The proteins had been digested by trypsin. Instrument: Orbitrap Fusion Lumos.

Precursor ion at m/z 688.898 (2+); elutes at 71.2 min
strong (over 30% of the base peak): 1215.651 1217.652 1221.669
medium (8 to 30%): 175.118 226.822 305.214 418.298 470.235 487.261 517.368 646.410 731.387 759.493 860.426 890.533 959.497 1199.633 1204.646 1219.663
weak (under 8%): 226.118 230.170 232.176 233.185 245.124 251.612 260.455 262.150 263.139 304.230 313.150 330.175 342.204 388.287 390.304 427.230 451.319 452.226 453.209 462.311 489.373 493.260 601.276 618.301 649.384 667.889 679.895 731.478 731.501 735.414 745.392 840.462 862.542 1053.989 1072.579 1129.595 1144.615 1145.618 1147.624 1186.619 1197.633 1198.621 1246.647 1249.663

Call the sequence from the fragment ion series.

Precursor record: m/z 688.898 | charge 2+ | neutral mass 1375.781 Da.

y series from the C-terminal end, starting value H2O + H+ (19.018):
y1 175.118: +156.100 = R
y2 262.150: +87.032 = S
y4 487.261: +225.111 = a gap that fits P + Q (order open)
y5 618.301: +131.040 = M
y6 731.387: +113.086 = L/I
y7 860.426: +129.039 = E
y8 959.497: +99.071 = V
Final y -> MH+: 417.29 = L/I with the terminal +304.21

From a start of one proton (1.007), the b ions read from the N-terminal end:
b1 418.298: +417.291 = L/I with the terminal +304.21
b2 517.368: +99.070 = V
b3 646.410: +129.042 = E
b4 759.493: +113.083 = L/I
b5 890.533: +131.040 = M

That gives [+304.2071]-LVELM<gap 225.111>SR; these steps do not settle the rest. Leu and Ile weigh the same, so both are written L.

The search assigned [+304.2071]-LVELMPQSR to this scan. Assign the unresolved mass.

PQ weighs 225.111, for the gap of 225.111.
Peptide mass: 1375.782 Da (calculated).

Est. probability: 0.99
Ion assignments: y1 175.118 | y2-17 245.124 | y2 262.150 | cleaved tag 305.214 | internal-PQS 313.150 | internal-VEL 342.204 | a1 390.304 | b1 418.298 | y4-17 470.235 | y4 487.261 | a2 489.373 | b2 517.368 | y5-17 601.276 | y5 618.301 | b3 646.410 | precursor-18(2+) 679.895 | y6 731.387 | a4 731.501 | b4 759.493 | y7 860.426 | a5 862.542 | b5 890.533 | y8 959.497